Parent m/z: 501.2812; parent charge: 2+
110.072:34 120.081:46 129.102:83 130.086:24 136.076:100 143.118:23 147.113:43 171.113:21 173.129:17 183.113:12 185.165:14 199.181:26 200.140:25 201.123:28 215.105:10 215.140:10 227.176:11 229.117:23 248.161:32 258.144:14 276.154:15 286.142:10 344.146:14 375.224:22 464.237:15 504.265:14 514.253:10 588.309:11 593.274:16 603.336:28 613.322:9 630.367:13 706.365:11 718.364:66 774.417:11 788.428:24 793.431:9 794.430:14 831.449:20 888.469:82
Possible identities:
- LGIDVEVEK (confidence 99%)
Modifications: none
Molecular formula: C44H76N10O16
Monoisotopic mass: 1000.5441 Da
Explained intensity: 47%
Backbone bonds with an ion: 8 of 8
Order not fixed by the main ion series: none
Annotation: y1-18 129.10, y1-17 130.09, a2 143.12, y1 147.11, b2 171.11, y2-18 258.14, y2 276.15, internal GID 286.14, internal DVE 344.15, y3 375.22, y4 504.27, y5 603.34, y6 718.36, y7 831.45, y8 888.47
Looks chimeric with: SGFKPLYIETDTK/3 at m/z 500.27, with y2 248.16, y4 464.24, y5 593.27, y6 706.37, b7 793.43

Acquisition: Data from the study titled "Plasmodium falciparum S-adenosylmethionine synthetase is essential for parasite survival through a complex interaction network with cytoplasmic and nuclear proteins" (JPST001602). Sample conditions: organism: Plasmodium falciparum; strain: NF54; extract: streptavidin pull-down of biotinylated proteins; method: nanoLC-MS/MS Orbitrap Exploris 480 DDA positive mode. Proteolytic enzyme: trypsin. Spectra were acquired by HCD fragmentation.